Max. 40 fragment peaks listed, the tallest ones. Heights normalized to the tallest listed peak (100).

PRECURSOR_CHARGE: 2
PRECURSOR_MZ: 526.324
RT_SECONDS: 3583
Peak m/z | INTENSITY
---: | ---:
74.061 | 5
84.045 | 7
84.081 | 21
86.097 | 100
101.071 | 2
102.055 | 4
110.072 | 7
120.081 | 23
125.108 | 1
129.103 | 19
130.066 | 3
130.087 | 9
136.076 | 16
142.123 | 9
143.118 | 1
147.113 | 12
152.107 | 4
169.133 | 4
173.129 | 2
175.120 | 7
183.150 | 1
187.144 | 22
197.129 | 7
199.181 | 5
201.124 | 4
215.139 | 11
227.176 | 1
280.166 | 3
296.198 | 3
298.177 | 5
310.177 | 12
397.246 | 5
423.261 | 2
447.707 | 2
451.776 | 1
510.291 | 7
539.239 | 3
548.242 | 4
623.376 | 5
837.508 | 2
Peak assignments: [(147.113, "y1"), (310.177, "y2"), (423.261, "y3"), (510.291, "y4"), (623.376, "y5"), (837.508, "y7"), (215.139, "b2"), (129.103, "y1-H2O"), (130.087, "y1-NH3"), (197.129, "b2-H2O"), (298.177, "b3-H2O"), (187.144, "a2"), (173.129, "IS-CO internal"), (199.181, "LI-CO internal"), (201.124, "IS internal"), (227.176, "LI internal"), (74.061, "Imm-T"), (84.081, "Imm-K-NH3"), (86.097, "Imm-L/I"), (136.076, "Imm-Y")]
Possible peptides:
  LTTLISIYK (99%)
Mods: none; Molecular formula: C50H86N10O14; Calculated monoisotopic mass: 1050.6325 Da; Matched intensity: 73%; Bond coverage: 6 of 8

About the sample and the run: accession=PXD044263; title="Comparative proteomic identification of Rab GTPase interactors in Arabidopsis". Organism(s): Arabidopsis thaliana. Sample conditions: strain: Col-0; material: roots; treatment: naphthyl acetic acid; dose: 5 µM; time: 3 days after treatment (17 days growth); medium: 0.3x Murashige and Skoog, 1% sucrose, liquid; extract: anti-GFP co-immunoprecipitation of crosslinked microsomes. Protease for the digest: trypsin. Note that the instrument was Q Exactive.